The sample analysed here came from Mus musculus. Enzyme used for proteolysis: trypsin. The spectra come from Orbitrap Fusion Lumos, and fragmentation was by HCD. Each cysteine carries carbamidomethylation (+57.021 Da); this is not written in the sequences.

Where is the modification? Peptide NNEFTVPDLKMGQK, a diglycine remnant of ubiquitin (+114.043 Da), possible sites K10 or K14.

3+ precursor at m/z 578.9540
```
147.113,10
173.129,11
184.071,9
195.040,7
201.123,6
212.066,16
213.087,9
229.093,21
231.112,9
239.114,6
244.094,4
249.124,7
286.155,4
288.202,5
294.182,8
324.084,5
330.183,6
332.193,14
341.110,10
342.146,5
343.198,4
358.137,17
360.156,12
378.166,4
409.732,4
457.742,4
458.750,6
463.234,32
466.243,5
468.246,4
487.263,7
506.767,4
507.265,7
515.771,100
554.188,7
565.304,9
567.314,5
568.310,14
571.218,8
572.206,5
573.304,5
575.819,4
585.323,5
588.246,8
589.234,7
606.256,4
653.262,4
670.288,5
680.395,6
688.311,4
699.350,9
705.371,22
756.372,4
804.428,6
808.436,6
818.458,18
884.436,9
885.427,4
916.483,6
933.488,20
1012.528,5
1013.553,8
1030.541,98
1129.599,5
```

On the basis of y1 at 147.113, y3 at 332.193 and y4 at 463.234, the site that fits is K10, not K14. The site is K10: NNEFTVPDLK[+114.0429]MGQK.

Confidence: high, 99%
Fragment matches:
y1 147.11
internal TV-28 173.13
internal TV 201.12
b2-17 212.07
internal PD 213.09
b2 229.09
internal FT-18 231.11
internal NE 244.09
internal FT 249.12
y3 332.19
b3-17 341.11
b3 358.14
internal EFT-18 360.16
internal EFT 378.17
y6^2+ 409.73
y4 463.23
y8-18^2+ 506.77
y8-17^2+ 507.27
y8^2+ 515.77
y9^2+ 565.30
internal PDLK[+114.0429] 568.31
b5-18 588.25
b5-17 589.23
b5 606.26
internal PDLK[+114.0429]M 699.35
y5 705.37
internal PDLK[+114.0429]MG 756.37
y6 818.46
y7 933.49
y8-18 1012.53
y8 1030.54
y9 1129.60